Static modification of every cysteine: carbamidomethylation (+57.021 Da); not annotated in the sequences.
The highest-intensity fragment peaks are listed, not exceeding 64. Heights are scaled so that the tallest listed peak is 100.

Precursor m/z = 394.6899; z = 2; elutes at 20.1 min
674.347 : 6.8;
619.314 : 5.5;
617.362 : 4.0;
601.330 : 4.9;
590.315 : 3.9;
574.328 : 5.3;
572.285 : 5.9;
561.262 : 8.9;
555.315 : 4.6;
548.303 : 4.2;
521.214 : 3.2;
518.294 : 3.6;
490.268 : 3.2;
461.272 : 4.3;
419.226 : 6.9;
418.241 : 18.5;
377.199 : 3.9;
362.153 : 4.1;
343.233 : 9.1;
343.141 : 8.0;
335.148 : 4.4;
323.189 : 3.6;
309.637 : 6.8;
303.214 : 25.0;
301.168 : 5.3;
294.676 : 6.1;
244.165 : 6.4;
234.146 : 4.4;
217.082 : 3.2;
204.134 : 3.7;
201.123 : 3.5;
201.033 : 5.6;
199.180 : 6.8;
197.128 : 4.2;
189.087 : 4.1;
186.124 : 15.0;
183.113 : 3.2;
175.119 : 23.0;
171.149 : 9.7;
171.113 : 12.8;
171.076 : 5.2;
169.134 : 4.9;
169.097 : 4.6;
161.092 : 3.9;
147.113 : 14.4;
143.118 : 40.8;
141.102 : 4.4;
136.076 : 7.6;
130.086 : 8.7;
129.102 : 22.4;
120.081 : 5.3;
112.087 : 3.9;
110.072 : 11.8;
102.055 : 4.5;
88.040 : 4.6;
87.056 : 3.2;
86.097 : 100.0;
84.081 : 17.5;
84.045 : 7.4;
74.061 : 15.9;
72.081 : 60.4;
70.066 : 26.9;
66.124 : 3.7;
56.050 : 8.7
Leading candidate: GLPADCR
Confidence: leaning, 80%
Neutral mass: 787.365 Da
Marked peaks: 70.066: imm(P), 86.097: imm(L/I), 88.040: imm(D), 112.087: imm(R-17), 143.118: a(2), 171.113: b(2), 175.119: y(1), 309.637: y(5)^2+, 335.148: y(2), 521.214: y(4)

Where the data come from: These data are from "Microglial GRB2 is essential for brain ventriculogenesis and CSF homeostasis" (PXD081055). Derived from Mus musculus. Sample conditions: material: whole brain; genotype: wild type (Grb2 fl/fl control). Digested with trypsin. Spectra from Q Exactive Plus, fragmentation method HCD.